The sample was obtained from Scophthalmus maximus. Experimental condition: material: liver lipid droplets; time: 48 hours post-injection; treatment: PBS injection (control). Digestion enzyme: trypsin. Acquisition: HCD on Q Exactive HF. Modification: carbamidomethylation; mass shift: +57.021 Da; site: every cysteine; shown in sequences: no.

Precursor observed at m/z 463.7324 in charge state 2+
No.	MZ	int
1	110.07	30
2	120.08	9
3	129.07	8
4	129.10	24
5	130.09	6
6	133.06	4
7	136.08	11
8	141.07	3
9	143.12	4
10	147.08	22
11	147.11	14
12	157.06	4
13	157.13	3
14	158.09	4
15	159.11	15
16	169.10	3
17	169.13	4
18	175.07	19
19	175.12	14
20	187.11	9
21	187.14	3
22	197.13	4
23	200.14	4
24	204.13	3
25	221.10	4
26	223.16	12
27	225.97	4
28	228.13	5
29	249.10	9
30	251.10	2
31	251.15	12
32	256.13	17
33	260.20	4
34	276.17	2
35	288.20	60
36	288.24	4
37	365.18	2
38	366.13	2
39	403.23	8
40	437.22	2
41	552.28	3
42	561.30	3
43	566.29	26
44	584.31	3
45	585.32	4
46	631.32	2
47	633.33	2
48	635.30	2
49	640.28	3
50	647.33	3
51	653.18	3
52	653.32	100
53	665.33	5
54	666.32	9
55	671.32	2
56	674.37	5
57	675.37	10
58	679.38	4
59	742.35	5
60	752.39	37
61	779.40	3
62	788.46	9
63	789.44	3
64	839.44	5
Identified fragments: 175.12 y1 +R; 288.20 y2 +L; 403.23 y3 +D; 566.29 y4 +Y; 653.32 y5 +S; 752.39 y6 +V; 175.07 b2 +SS; 158.09 y1-NH3; 157.06 b2-H2O; 256.13 b3-H2O; 147.08 a2; 159.11 internal-SV-CO; 169.10 internal-SV-H2O; 187.11 internal-SV; 251.10 internal-SY; 366.13 internal-SYD; 136.08 imm. Y
Interpretation: SSVSYDLR (0.99)
Elemental formula: C39H63N11O15 | Theoretical neutral mass: 925.4505 Da | Intensity explained: 57% | Cleavages seen: 6 of 7 | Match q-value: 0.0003 | Observed mass: 925.450 Da